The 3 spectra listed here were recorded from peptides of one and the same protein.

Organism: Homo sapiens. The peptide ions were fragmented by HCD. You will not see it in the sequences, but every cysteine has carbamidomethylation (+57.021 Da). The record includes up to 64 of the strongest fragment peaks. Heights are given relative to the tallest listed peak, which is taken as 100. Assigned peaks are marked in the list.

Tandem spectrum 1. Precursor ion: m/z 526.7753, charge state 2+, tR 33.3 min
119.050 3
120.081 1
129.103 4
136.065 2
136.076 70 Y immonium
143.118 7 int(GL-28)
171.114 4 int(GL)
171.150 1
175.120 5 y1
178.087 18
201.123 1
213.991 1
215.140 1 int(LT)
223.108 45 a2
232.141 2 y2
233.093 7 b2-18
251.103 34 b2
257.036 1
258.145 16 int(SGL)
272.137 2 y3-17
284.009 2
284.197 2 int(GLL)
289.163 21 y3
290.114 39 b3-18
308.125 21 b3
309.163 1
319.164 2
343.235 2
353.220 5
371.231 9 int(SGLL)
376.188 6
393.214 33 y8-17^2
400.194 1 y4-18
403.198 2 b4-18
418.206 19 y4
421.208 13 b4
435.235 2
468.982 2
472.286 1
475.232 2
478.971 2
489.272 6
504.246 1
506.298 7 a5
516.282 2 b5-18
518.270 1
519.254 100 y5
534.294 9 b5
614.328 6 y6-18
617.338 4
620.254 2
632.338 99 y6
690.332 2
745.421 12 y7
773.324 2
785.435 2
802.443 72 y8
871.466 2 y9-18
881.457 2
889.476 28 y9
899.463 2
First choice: YSGLLTEGGR, 99%

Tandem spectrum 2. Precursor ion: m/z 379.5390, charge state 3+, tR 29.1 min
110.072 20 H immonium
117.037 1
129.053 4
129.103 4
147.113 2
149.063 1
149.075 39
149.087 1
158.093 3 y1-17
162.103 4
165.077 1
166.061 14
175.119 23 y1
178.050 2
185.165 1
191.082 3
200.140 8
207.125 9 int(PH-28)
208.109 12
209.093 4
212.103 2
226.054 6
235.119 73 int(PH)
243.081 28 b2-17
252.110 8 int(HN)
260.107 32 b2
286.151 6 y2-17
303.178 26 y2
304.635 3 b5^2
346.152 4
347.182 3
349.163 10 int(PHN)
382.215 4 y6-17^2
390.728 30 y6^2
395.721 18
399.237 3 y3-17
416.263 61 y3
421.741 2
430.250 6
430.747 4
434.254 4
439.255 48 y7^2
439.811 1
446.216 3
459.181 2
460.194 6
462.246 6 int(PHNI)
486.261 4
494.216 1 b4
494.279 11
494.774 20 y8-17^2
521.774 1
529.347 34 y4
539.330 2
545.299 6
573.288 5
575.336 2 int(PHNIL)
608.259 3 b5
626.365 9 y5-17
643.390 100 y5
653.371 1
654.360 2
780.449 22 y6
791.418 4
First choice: MQPHNILQR, 99%

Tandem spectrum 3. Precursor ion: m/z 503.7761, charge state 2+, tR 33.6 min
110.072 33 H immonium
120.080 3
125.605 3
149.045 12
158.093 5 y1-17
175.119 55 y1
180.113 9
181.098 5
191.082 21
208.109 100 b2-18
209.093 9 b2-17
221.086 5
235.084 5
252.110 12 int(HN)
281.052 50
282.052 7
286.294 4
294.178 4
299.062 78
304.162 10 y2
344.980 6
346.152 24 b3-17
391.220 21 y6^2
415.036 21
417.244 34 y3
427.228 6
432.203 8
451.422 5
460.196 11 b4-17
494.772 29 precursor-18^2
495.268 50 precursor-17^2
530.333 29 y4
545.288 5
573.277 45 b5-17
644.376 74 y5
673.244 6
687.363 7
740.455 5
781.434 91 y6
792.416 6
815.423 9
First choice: QPHNILQ(+0.98)R, 99%

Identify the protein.
Nuclear receptor-interacting protein 3 (NRIP3, Q9NQ35).

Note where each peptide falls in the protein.
YSGLLTEGGR (3-12), MQPHNILQR (58-66), QPHNILQR (59-66).

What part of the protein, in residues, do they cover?
In residues: 19 of 241, or 8%.